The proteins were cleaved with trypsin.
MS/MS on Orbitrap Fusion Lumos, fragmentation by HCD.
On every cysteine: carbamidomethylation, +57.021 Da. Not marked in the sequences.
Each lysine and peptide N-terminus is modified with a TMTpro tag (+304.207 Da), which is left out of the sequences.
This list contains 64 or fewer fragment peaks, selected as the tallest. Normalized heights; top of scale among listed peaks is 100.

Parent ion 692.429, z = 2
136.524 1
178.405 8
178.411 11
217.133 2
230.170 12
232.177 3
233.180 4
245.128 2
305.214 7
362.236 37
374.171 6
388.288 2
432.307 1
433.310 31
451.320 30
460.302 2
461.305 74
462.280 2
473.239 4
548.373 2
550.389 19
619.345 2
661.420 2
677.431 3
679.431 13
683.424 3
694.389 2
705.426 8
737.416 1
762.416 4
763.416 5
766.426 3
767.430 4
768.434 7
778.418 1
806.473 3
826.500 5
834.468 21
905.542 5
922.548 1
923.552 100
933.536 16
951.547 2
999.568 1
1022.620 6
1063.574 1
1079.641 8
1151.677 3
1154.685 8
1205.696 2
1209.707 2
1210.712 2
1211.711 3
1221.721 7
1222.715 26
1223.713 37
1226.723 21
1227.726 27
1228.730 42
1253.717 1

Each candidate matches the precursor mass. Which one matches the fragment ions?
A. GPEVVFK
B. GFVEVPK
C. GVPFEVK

Option C: GVPFEVK. The matched b and y ions number 4 for A, 6 for B and 12 for C.

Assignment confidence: secure, 99%
Peak labels: 451.320: y_1; 550.389: y_2; 679.431: y_3; 826.500: y_4; 923.552: y_5; 462.280: y_5^2; 1022.620: y_6; 362.236: b_1; 461.305: b_2; 705.426: b_4; 834.468: b_5; 933.536: b_6; 661.420: y_3-H2O; 905.542: y_5-H2O; 433.310: a_2; 677.431: a_4; 806.473: a_5; 683.424: precursor-H2O^2; 217.133: int(PF-CO); 245.128: int(PF); 374.171: int(PFE); 473.239: int(VPFE); 305.214: whole tag